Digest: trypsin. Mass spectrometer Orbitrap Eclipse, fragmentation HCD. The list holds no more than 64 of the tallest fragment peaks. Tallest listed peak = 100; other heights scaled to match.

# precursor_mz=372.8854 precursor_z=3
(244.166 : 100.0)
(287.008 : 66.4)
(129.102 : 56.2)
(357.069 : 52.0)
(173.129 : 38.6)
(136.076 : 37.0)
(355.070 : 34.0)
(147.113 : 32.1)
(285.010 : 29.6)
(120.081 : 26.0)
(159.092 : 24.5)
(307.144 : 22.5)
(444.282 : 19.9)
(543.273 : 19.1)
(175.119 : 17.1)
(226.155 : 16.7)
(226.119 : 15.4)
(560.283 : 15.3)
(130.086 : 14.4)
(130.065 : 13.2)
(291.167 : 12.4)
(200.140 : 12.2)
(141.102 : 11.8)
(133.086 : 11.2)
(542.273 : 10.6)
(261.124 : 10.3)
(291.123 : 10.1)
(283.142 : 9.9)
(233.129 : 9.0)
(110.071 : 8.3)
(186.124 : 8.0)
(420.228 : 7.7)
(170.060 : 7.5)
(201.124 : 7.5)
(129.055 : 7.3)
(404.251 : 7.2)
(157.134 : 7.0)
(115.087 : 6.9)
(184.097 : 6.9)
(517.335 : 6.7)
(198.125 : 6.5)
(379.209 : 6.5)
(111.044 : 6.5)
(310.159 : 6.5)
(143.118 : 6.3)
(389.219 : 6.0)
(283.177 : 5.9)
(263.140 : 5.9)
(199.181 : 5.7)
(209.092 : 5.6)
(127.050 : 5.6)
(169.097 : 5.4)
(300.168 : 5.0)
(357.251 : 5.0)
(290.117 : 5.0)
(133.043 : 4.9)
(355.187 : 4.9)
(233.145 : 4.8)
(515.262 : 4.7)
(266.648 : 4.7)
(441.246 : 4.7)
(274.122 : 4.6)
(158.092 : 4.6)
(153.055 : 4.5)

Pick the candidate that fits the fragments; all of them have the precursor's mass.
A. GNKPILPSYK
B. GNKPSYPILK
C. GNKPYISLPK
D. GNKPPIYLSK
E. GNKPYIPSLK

Selected: C, GNKPYISLPK. b and y ions matched to peaks: 2 for A, 2 for B, 6 for C, 2 for D and 4 for E.

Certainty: 0.99
Peak annotations: y1-H2O = 129.102, y1-NH3 = 130.086, Imm-Y = 136.076, y1 = 147.113, y2-H2O = 226.155, y2 = 244.166, b3-NH3 = 283.142, b3 = 300.168, y3 = 357.251, b4-H2O = 379.209, internal KPY = 389.219, y4 = 444.282, b5-H2O = 542.273, b5 = 560.283